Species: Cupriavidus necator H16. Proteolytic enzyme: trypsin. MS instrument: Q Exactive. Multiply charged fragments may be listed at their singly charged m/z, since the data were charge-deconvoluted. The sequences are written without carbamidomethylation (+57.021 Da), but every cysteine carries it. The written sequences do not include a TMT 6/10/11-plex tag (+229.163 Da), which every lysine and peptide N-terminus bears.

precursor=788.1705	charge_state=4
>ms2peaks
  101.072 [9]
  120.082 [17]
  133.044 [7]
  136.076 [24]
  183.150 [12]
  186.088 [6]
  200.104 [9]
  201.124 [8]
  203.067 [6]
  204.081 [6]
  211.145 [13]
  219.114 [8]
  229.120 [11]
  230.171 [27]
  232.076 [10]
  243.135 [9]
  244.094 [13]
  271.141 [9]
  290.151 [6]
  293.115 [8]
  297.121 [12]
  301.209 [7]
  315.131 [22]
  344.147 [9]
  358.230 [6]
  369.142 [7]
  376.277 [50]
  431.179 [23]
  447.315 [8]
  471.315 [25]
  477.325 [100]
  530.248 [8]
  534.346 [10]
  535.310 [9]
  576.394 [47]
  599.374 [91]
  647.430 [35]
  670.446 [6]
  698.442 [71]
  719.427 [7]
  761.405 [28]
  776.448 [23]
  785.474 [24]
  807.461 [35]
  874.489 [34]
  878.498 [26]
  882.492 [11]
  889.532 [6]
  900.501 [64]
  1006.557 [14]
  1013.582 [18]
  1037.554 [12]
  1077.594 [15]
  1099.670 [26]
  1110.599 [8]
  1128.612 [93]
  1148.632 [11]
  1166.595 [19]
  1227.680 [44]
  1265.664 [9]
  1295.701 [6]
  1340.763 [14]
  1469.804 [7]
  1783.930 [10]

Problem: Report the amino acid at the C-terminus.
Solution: Lysine (K)

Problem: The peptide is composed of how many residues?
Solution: Peptide length = 26 residues.

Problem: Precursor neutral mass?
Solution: The value is 3148.653 Da, the product of (m/z − 1.00728) and 4.

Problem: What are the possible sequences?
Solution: AGLQVSDLDVIEANEAFAAQACAVTK
Reliability: 99%

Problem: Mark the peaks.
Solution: {"376.28": "y1", "477.33": "y2", "576.39": "y3", "647.43": "y4", "807.46": "y5", "878.50": "y6", "1006.56": "y7", "1077.59": "y8", "1148.63": "y9", "1295.70": "y10", "301.21": "b1", "358.23": "b2", "471.32": "b3", "599.37": "b4", "698.44": "b5", "785.47": "b6", "900.50": "b7", "1013.58": "b8", "1128.61": "b9", "1227.68": "b10", "1340.76": "b11", "1469.80": "b12", "1783.93": "b15", "882.49": "b7-H2O", "1110.60": "b9-H2O", "670.45": "a5", "186.09": "internal AN", "200.10": "internal AQ", "201.12": "internal VT", "203.07": "internal SD", "204.08": "internal AC-CO", "219.11": "internal AF", "229.12": "internal DL", "232.08": "internal AC", "243.14": "internal IE", "244.09": "internal NE", "271.14": "internal AAQ", "290.15": "internal AFA", "297.12": "internal EAN-H2O", "315.13": "internal EAN", "344.15": "internal DLD", "431.18": "internal SDLD", "101.07": "Q immonium", "120.08": "F immonium", "133.04": "C(cam) immonium", "230.17": "intact tag"}

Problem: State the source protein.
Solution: Beta-ketothiolase BktB (bktB, Q0KBP1), residues 305 to 330.

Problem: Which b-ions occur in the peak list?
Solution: b1, b2, b3, b4, b5, b6, b7, b8, b9, b10, b11, b12 and b15.